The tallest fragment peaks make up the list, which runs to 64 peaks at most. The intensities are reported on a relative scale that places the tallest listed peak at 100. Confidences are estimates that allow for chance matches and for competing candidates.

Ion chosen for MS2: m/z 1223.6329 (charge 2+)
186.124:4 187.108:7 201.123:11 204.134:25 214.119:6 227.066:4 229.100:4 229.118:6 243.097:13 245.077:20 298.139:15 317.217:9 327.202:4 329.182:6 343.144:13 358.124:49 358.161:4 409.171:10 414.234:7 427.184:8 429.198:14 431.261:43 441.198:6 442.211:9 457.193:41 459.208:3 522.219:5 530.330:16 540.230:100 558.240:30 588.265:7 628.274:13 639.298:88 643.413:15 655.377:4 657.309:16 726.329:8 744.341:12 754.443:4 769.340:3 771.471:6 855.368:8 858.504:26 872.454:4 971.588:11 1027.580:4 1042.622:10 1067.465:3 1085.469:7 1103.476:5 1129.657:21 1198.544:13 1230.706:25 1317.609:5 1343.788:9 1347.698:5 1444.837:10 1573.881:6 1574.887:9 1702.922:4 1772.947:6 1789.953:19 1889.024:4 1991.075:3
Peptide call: (+42.01)-AEDVTVSEETLTSALSQLVNLGK
Conf.: 99%
Protein: Uncharacterized protein (A0A8P4GRV6)
Protein positions: 2-24
Organism: Dicentrarchus labrax
Neutral mass: 2445.251 Da
Peaks accounted for:
- b5-18, 540.230
- b6-18, 639.298
- b3, 358.124
- y4, 431.261
- b4, 457.193
- b5, 558.240
- y8, 858.504
- y2, 204.134
- y12, 1230.706
- y11, 1129.657
- ED internal, 245.077
- y17, 1789.953
- b6, 657.309
- y5, 530.330
- y6, 643.413
- a4, 429.198
- b11-18, 1198.544
- b2, 243.097
- b7, 744.341
- y9, 971.588
- VT internal, 201.123
- y10, 1042.622
- y14, 1444.837
- y15 iso1, 1574.887
- y3, 317.217
- y13, 1343.788
- b8-18, 855.368
- b7-18, 726.329
- b10-18, 1085.469
- y2-17, 187.108
- y4-17, 414.234
- VN internal, 214.119
- y7, 771.471
- y15, 1573.881
- LSQ internal, 329.182
- b12, 1317.609
- b10, 1103.476
- LVN internal, 327.202
- y2-18, 186.124
- y7-17, 754.443
- ED-18 internal, 227.066
- y18, 1889.024
- y16, 1702.922
Further peaks fit a co-eluting peptide: DIETFYNTTVEEMPMNVADLI/2 at m/z 1223.07, with b2 229.118, b3 358.161, b4 459.208, b6 769.340, y8 872.454

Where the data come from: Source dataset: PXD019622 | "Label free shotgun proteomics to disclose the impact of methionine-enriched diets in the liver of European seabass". Sample from Dicentrarchus labrax. Proteolysis: trypsin. The instrument in this experiment was Q Exactive.